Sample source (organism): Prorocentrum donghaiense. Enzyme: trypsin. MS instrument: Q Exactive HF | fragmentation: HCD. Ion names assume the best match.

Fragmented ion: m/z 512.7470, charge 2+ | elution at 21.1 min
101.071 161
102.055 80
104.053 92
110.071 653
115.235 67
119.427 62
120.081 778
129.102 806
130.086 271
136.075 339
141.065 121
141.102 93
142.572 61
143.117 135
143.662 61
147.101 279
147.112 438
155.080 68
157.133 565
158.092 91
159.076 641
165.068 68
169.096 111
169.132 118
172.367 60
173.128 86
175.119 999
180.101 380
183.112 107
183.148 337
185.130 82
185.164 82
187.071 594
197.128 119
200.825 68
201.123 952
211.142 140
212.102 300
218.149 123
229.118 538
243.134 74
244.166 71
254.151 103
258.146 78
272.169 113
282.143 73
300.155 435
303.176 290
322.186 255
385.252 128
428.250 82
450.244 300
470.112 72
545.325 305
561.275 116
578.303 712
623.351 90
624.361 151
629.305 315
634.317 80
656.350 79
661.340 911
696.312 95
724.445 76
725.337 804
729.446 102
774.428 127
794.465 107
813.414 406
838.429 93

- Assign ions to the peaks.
  175.119 -> y1 | 322.186 -> y2 | 450.244 -> y3 | 578.303 -> y4 | 725.337 -> y5 | 838.429 -> y6 | 187.071 -> b2 | 300.155 -> b3 | 158.092 -> y1-NH3 | 561.275 -> y4-NH3 | 661.340 -> y5-CH4SO | 774.428 -> y6-CH4SO | 282.143 -> b3-H2O | 159.076 -> a2 | 101.071 -> imm. Q | 104.053 -> imm. M | 120.081 -> imm. F

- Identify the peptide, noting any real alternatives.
  #1 DAIM[Oxidation]QQFR [99%]